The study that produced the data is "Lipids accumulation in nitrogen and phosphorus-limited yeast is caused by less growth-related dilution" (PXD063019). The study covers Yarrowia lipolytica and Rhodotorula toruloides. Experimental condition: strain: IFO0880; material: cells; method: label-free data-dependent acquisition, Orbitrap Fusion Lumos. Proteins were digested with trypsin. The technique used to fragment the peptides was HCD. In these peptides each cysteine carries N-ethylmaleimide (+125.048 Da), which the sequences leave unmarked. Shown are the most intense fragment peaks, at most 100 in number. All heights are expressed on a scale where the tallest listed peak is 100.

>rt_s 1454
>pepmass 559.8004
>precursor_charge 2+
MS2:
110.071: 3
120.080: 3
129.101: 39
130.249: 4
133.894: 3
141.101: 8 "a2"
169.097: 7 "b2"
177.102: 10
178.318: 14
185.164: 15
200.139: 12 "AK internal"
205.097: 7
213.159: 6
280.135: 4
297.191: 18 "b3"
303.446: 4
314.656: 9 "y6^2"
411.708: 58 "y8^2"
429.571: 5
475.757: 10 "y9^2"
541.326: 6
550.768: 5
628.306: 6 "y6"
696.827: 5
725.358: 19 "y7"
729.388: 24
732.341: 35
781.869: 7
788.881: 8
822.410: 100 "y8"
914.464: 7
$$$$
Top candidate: PAKPPPPSGDR [probable, 85%]
Mods: none; Monoisotopic mass: 1117.5880 Da; Error: -1.6 ppm; Backbone bonds with an ion: 4 of 10; Measured neutral mass: 1117.586 Da; Cleavage: one end was not made by the enzyme; Order taken from the database: P1-A2, P6-R11